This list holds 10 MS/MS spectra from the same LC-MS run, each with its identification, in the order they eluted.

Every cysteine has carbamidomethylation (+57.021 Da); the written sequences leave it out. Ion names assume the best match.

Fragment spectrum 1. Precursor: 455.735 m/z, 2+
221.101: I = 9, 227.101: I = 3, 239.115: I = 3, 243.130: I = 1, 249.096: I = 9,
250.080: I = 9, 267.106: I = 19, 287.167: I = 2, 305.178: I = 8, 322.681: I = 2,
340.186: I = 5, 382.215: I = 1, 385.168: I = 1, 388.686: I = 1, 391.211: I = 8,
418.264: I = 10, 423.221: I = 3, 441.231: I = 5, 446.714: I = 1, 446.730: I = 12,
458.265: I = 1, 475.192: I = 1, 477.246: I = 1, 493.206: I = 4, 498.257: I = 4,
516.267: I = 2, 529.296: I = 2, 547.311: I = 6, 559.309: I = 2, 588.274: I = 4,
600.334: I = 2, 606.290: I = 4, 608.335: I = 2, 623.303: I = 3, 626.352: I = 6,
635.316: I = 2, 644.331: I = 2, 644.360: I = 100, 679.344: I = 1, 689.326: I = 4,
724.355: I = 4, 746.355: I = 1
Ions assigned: y3 +TGK 305.178, y4 +L 418.264, y5 +E 547.311, y6 +P 644.360, y6^2 322.681, y7^2 +H 391.211, b2 +EH 267.106, b4 +PE 493.206, b5 +L 606.290, y3-H2O 287.167, y5-H2O 529.296, y6-H2O 626.352, y7-H2O^2 382.215, b2-H2O 249.096, b4-H2O 475.192, b5-H2O 588.274, b6-H2O 689.326, b7-H2O 746.355, a2 239.115, p-H2O^2 446.730, int PE 227.101, int PEL 340.186, int PELT 441.231, int HPEL 477.246, int PELTG 498.257
Match: EHPELTGK (prob. 0.99)
Chemical formula: C39H63N11O14; Calculated mass: 909.4556 Da; Residues the ladder does not order: T6-K8

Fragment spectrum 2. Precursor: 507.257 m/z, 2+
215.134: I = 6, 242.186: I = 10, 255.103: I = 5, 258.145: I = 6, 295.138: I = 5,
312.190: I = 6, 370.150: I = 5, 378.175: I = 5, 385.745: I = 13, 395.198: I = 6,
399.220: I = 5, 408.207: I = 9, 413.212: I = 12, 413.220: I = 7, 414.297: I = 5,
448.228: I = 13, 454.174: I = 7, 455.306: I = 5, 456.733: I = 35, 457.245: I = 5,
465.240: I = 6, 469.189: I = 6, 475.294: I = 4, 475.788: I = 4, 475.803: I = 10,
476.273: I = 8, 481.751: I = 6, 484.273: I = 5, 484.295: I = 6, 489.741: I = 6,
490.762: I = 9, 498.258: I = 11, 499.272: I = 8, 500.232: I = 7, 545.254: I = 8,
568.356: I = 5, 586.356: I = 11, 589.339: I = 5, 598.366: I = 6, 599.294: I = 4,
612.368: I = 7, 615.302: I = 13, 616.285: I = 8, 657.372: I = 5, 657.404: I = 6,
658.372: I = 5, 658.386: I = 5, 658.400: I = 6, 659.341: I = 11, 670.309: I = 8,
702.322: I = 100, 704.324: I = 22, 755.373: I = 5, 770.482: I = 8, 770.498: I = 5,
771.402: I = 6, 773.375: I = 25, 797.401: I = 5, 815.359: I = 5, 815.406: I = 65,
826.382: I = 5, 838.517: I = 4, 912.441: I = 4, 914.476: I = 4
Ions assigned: y3 +HEK 413.212, y5 +AM 615.302, y6 +S 702.322, y7 +L 815.406, y7^2 408.207, y8^2 +P 456.733, b3 +TPL 312.190, b4 +S 399.220, y2-H2O 258.145, y3-H2O 395.198, y7-H2O 797.401, y8-NH3^2 448.228, p-H2O^2 498.258, int AMHE 469.189
Match: TPLSAMHEK (prob. 0.99)
Chemical formula: C43H72N12O14S; Calculated mass: 1012.5012 Da; Residues the ladder does not order: A5-M6, H7-K9

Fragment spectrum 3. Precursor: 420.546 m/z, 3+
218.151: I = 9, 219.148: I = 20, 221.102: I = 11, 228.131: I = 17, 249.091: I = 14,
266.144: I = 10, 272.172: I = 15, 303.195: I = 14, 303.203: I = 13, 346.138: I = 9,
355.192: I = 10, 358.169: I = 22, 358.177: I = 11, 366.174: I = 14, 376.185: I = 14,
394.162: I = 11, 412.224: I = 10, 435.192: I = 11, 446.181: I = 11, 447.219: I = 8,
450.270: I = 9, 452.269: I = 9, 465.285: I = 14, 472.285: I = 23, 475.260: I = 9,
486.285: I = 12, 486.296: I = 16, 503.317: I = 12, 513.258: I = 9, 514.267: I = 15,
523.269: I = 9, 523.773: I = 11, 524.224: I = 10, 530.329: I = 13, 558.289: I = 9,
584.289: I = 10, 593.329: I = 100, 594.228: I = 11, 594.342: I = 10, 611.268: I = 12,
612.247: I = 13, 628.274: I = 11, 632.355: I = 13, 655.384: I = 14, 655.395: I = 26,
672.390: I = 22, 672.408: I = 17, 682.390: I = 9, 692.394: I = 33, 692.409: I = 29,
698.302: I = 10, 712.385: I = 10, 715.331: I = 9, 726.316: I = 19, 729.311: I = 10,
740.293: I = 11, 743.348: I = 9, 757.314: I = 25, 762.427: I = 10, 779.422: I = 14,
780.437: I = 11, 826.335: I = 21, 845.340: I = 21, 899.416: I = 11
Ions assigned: y3 +VGK 303.203, y5 +SI 503.317, y6 +E 632.355, y7 +F 779.422, y9^2 +EH 523.269, b5 628.274, b6 +E 757.314, y5-NH3 486.296, y9-H2O^2 514.267, b7-H2O 826.335, y9^2 M+1 523.773
Match: DVEHFESIVGK (prob. 0.99)
Chemical formula: C56H86N14O19; Calculated mass: 1258.6194 Da; Residues the ladder does not order: D1-V2, E3-H4, S7-I8, V9-K11

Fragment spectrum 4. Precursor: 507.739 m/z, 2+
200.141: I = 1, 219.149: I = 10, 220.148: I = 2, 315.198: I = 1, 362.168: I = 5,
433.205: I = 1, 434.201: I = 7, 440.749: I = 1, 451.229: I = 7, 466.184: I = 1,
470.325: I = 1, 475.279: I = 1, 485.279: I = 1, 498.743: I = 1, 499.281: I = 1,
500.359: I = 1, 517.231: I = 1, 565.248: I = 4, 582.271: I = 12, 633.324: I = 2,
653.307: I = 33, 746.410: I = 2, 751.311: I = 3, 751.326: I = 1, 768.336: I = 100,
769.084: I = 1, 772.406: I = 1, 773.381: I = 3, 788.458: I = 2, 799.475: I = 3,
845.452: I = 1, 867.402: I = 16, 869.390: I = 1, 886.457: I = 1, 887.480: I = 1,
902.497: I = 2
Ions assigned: y3 +FER 451.229, y4 +M 582.271, y5 +A 653.307, y6 +D 768.336, y7 +V 867.402, y7^2 434.201, b3 +FVD 362.168, b4 +A 433.205, y4-NH3 565.248, y6-NH3 751.311, a2 219.149
Match: FVDAMFER (prob. 0.99)
Chemical formula: C46H67N11O13S; Calculated mass: 1013.4641 Da; Residues the ladder does not order: F6-R8

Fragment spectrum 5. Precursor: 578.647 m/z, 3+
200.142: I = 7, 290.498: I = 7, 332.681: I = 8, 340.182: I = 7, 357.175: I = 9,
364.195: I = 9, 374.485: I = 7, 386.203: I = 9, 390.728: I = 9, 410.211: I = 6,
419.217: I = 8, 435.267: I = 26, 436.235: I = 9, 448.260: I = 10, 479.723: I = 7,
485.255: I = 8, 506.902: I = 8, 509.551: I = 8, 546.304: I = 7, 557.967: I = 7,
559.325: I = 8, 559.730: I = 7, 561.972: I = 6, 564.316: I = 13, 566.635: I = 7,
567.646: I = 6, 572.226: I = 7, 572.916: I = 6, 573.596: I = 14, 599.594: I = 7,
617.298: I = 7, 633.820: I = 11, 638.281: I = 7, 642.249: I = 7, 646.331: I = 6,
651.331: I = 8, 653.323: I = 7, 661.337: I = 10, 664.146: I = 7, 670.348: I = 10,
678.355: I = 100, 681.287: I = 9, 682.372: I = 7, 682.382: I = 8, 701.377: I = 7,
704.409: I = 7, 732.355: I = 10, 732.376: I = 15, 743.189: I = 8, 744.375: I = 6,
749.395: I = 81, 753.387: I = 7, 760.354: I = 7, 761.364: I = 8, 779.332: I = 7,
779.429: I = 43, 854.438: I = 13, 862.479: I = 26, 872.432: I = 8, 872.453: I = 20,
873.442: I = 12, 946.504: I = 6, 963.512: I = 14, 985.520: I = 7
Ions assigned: y3 +IFR 435.267, y4 +E 564.316, y5 +N 678.355, y6 +A 749.395, y7 +I 862.479, y8 +T 963.512, b2 +AK 200.142, b6 670.348, b7^2 +T 386.203, b8 +T 872.453, b9 +I 985.520, y4-H2O 546.304, y5-NH3 661.337, y6-NH3 732.376, y8-NH3 946.504, b6-NH3 653.323, b7-H2O 753.387, b8-H2O 854.438, int NEI 357.175
Match: AKLDNQTTIANEIFR (prob. 0.99)
Chemical formula: C75H124N22O25; Calculated mass: 1732.9108 Da; Residues the ladder does not order: A1-K2, L3-Q6, I13-R15

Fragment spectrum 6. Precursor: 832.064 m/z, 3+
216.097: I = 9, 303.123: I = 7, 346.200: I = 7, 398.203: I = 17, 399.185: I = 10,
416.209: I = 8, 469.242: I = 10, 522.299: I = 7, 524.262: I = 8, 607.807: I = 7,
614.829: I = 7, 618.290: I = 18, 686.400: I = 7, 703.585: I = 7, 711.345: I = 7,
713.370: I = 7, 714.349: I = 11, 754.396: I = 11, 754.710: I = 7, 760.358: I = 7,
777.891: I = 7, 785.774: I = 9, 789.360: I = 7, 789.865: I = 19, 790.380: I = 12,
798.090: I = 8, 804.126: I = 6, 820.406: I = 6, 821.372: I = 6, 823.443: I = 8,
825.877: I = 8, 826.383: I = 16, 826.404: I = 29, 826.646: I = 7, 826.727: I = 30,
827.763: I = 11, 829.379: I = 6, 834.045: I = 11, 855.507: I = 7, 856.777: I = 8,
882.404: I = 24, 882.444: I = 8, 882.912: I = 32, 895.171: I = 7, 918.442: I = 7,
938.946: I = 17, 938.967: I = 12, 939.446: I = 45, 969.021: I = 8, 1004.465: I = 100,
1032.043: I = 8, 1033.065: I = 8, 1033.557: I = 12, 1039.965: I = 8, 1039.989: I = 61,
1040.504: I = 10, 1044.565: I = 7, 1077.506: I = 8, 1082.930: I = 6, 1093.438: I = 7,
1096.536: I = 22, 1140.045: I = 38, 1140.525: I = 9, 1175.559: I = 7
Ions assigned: y8 855.507, y10^2 +ST 522.299, y14^2 789.865, y16^2 +NA 882.404, y17^2 +L 938.946, y18^2 +M 1004.465, y19^2 +A 1039.989, y20^2 +L 1096.536, y21^2 +S 1140.045, b2 +TN 216.097, b4 +SL 416.209, b6 +AM 618.290, b4-H2O 398.203, b4-NH3 399.185, b5-H2O 469.242, b7-H2O 713.370, b7-NH3 714.349, p-NH3^3 826.383, y16^2 M+1 882.912
Match: TNSLAMLNACDEMSTPLAEAARK (prob. 0.90)
Chemical formula: C101H172N30O37S3; Calculated mass: 2493.1662 Da; Residues the ladder does not order: T1-N2, N8-A9, C10-M13, S14-T15, P16-K23

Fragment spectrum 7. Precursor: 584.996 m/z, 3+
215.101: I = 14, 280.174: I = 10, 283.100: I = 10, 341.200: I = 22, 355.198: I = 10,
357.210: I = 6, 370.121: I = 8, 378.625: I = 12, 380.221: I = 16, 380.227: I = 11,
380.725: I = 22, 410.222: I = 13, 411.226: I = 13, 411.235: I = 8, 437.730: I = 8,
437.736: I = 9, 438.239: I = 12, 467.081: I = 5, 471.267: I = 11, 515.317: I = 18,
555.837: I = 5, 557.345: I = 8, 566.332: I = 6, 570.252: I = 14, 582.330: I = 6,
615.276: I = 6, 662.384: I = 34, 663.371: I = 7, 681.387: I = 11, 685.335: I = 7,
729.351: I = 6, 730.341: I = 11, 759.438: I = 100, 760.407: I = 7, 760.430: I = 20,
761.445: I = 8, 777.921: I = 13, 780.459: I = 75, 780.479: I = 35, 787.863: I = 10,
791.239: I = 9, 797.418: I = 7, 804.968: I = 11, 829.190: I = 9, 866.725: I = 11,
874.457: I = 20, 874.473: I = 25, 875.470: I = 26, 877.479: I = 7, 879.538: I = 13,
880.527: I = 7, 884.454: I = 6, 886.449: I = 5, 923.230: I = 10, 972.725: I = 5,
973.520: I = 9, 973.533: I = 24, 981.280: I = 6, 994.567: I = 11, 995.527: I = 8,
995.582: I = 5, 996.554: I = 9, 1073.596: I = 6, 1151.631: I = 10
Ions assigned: y5 515.317, y6 +F 662.384, y7 +P 759.438, y7^2 380.221, y8 +D 874.473, y8^2 437.736, y9 +V 973.533, b7 681.387, b7^2 341.200, b8 +V 780.459, b9 +V 879.538, b10 +D 994.567, y11-H2O 1151.631, b6-H2O 566.332, b11-H2O 1073.596, int VD 215.101, int PVVD 411.226, y8 M+1 875.470
Match: KAPSSIPVVDPFSPALK (prob. 0.90)
Chemical formula: C82H133N19O23; Calculated mass: 1751.9822 Da; Residues the ladder does not order: K1-P7, S13-K17

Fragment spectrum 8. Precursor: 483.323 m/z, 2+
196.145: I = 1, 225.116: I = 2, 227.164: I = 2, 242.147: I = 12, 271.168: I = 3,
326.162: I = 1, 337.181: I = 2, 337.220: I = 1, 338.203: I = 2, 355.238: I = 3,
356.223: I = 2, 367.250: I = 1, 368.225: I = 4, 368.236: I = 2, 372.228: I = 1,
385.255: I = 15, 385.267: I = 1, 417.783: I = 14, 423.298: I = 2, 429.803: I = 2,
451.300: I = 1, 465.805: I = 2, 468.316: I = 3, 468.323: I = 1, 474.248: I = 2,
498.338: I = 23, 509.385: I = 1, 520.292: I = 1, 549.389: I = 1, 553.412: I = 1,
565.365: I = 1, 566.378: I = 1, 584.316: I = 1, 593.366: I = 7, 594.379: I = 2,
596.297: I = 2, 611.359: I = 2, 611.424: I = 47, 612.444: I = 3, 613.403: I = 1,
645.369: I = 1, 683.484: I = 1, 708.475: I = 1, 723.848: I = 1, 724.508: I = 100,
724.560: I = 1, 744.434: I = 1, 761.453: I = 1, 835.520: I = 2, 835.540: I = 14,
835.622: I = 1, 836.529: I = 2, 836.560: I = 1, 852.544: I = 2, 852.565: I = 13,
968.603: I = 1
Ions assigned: y3 +PIR 385.255, y4 +I 498.338, y5 +I 611.424, y6 +L 724.508, y7 +Q 852.565, b2 +IQ 242.147, b3 +L 355.238, b4 +I 468.316, y3-NH3 368.225, y7-NH3 835.540, b3-H2O 337.220, b3-NH3 338.203
Match: IQLIIPIR (prob. 0.90)
Chemical formula: C46H84N12O10; Calculated mass: 964.6433 Da; Residues the ladder does not order: P6-R8

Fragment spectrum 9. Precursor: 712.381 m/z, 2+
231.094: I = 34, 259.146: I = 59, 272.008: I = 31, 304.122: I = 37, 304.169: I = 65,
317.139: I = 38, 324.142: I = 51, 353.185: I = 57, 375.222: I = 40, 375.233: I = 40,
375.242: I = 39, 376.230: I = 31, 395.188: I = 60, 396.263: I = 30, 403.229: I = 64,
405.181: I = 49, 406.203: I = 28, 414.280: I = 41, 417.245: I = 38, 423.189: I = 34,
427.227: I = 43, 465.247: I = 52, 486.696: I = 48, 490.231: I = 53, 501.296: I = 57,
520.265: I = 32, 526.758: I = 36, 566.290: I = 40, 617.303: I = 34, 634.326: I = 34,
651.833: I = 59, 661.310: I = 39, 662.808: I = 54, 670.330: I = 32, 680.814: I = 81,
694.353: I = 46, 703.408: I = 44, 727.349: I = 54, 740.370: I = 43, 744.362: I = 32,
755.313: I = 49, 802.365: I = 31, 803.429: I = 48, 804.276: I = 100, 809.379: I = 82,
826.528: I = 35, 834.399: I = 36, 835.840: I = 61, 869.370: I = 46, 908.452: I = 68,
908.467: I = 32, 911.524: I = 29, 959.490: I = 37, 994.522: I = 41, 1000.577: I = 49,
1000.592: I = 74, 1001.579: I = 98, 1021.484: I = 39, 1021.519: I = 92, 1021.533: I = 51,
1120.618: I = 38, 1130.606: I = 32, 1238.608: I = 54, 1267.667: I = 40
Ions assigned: y4 566.290, y5 +Q 694.353, y6 +D 809.379, y7 +V 908.452, y9 +VI 1120.618, y10 +F 1267.667, y10^2 634.326, b3 +GVF 304.169, b4 +V 403.229, b9 1021.533
Match: GVFVIVDQYIDR (prob. 0.99)
Chemical formula: C66H102N16O19; Calculated mass: 1422.7507 Da; Residues the ladder does not order: G1-V2, I10-R12

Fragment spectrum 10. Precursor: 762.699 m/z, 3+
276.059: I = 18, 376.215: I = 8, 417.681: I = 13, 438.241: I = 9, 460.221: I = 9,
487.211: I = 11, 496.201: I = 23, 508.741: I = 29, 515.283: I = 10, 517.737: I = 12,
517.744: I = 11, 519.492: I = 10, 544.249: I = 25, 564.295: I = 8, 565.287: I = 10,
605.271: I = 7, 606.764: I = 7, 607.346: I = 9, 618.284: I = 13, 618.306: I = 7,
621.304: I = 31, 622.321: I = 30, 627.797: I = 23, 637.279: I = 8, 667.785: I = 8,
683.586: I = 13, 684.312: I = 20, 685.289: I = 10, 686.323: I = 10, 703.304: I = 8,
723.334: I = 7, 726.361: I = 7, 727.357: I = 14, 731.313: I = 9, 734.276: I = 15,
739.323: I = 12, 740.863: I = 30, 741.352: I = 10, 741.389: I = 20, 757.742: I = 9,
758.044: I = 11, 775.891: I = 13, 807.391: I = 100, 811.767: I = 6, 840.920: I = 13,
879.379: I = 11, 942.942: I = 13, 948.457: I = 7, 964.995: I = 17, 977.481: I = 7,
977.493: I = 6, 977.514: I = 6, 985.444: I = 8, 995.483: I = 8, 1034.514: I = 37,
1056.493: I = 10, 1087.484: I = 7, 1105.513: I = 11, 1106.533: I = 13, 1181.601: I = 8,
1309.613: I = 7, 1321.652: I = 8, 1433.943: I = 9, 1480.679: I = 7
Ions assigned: y4 564.295, y5 +G 621.304, y6 +W 807.391, y8 +GI 977.493, y9 +G 1034.514, y10 +F 1181.601, b7^2 417.681, b9^2 +LS 517.737, b10 +A 1105.513, b12 +FG 1309.613, b19^2 1056.493, y11-NH3^2 618.306, y12-H2O 1321.652, b9-H2O^2 508.741, b10-H2O 1087.484, b10-H2O^2 544.249, b11-NH3^2 618.284
Match: RAFSCDPLSAFGGIWGFNQR (prob. 0.90)
Chemical formula: C103H148N30O28S; Calculated mass: 2285.0800 Da; Residues the ladder does not order: R1-P7, L8-S9, G13-I14, F17-Q19

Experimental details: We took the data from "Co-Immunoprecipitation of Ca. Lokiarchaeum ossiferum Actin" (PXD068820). Sample: Candidatus Lokiarchaeum ossiferum. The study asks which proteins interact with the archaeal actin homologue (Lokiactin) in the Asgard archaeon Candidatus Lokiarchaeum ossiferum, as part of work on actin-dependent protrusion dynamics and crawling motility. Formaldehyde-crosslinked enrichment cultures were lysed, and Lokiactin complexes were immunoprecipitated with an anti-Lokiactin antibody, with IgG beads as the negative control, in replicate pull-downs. Recorded for this sample: material: formaldehyde-crosslinked cell lysate; treatment: anti-Lokiactin antibody pull-down; extract: immunoprecipitation, on-bead digest. Proteolysis: trypsin. Acquired on timsTOF HT.